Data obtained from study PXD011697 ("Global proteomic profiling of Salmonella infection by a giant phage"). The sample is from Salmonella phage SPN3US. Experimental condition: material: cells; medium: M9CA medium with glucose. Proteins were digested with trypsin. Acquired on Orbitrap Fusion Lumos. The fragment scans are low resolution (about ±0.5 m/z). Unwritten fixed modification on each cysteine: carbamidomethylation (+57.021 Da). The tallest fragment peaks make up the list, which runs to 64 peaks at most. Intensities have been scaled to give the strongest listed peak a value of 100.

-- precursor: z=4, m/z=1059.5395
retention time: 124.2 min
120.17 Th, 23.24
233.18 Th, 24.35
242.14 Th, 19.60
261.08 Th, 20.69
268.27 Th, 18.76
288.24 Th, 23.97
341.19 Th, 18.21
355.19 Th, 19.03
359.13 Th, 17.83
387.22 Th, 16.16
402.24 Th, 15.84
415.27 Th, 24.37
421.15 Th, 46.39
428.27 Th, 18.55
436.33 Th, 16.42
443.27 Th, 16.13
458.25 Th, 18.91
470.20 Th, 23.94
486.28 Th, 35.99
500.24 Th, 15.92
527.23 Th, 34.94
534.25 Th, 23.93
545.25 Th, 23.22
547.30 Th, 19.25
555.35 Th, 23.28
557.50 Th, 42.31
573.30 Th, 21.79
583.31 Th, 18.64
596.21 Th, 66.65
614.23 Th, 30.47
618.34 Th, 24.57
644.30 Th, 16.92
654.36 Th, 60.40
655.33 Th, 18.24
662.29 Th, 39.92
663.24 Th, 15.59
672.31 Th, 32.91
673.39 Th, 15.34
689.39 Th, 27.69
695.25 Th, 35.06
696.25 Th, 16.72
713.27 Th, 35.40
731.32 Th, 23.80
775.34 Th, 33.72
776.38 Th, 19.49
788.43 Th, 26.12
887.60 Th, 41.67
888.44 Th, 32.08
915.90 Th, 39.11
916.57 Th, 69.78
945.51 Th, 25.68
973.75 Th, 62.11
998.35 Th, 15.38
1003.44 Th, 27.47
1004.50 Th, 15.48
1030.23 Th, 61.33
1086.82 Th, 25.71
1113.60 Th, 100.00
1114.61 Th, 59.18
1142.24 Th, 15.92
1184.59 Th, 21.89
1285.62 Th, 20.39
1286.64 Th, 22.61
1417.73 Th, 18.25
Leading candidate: ADDGSVSVPGIFASVPYCIQLLDGPYVETAPEVVAAFRPK (confidence 90%)
Modifications: only the fixed ones
Molecular formula: C193H296N46O59S
Precursor error: -0.2 ppm
Share of listed intensity explained: 45%
Bond coverage: 16 of 39
Residues the ladder does not order: A1-G4, S5-V6, S7-V8, P9-I11, F12-V15, P16-Q20, G24-T29, P31-E32, F37-K40
Fragment annotation:
- y4, 547.30
- y5, 618.34
- y6, 689.39
- y7, 788.43
- y8, 887.60
- y10, 1113.60
- y10++, 557.50
- y11, 1184.59
- y17++, 915.90
- y18++, 973.75
- y19++, 1030.23
- y20++, 1086.82
- y25++, 1417.73
- y25+++, 945.51
- b4, 359.13
- b6, 545.25
- b8, 731.32
- b11, 998.35
- b4-H2O, 341.19
- b6-H2O, 527.23
- b7-H2O, 614.23
- b8-H2O, 713.27
- y12 or b14-H2O, 1285.62
- Imm-F, 120.17
- y10 isotope, 1114.61